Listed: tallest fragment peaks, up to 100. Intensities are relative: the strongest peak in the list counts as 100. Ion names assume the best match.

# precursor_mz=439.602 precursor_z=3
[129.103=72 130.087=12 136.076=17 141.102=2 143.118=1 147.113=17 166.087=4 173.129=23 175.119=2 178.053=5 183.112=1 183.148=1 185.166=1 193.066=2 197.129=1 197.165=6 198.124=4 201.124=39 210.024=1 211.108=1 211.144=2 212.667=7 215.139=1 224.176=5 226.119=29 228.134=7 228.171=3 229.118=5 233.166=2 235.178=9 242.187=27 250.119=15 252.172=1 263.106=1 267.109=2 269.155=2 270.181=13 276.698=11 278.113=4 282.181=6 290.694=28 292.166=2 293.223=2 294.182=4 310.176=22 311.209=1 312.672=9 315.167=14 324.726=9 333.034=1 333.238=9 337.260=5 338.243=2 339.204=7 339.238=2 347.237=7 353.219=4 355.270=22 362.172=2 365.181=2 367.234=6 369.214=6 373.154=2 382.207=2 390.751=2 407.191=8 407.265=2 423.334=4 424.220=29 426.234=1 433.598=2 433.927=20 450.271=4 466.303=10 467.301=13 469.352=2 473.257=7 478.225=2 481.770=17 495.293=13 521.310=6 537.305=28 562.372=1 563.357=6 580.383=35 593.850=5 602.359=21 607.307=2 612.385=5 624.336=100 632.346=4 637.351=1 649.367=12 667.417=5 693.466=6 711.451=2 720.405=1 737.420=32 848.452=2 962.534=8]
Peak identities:
mz,ion
147.113,y1+ +K
310.176,y2+ +Y
424.220,y3+ +N
537.305,y4+ +I
269.155,y4++
624.336,y5+ +S
312.672,y5++
737.420,y6+ +I
369.214,y6++
962.534,y8+ +PQ
481.770,y8++
602.359,y10++ +KI
242.187,b2+ +IK
355.270,b3+ +I
580.383,b5+ +PQ
290.694,b5++
693.466,b6+ +I
347.237,b6++
390.751,b7++ +S
129.103,y1-H2O+
130.087,y1-NH3+
292.166,y2-H2O+
407.191,y3-NH3+
607.307,y5-NH3+
848.452,y7-NH3+
473.257,y8-NH3++
593.850,y10-NH3++
224.176,b2-H2O+
337.260,b3-H2O+
338.243,b3-NH3+
562.372,b5-H2O+
563.357,b5-NH3+
282.181,b5-NH3++
433.598,precursor-H2O+++
433.927,precursor-NH3+++
173.129,int(IS-CO)
183.112,int(IS-H2O)
183.148,int(IP-CO)
198.124,int(PQ-CO)
201.124,int(IS)
211.144,int(IP)
226.119,int(PQ)
228.134,int(IN)
250.119,int(NY-CO)
278.113,int(NY)
315.167,int(SIN)
339.204,int(IPQ)
339.238,int(KIP)
426.234,int(PQIS)
467.301,int(KIPQ)
136.076,imm. Y
Candidate: IKIPQISINYK
Estimated probability: 0.99
Chemical formula: C62H105N15O16
Calculated mass: 1315.7864 Da
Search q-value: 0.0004
Species: Dictyostelium discoideum
Neutral mass: 1315.784 Da
Order not shown by the fragments: P4-Q5

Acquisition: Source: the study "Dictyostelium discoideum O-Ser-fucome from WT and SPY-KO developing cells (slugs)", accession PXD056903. The biological source of the sample is Dictyostelium discoideum. Digested with trypsin. Run on Q Exactive Plus, fragmented with HCD.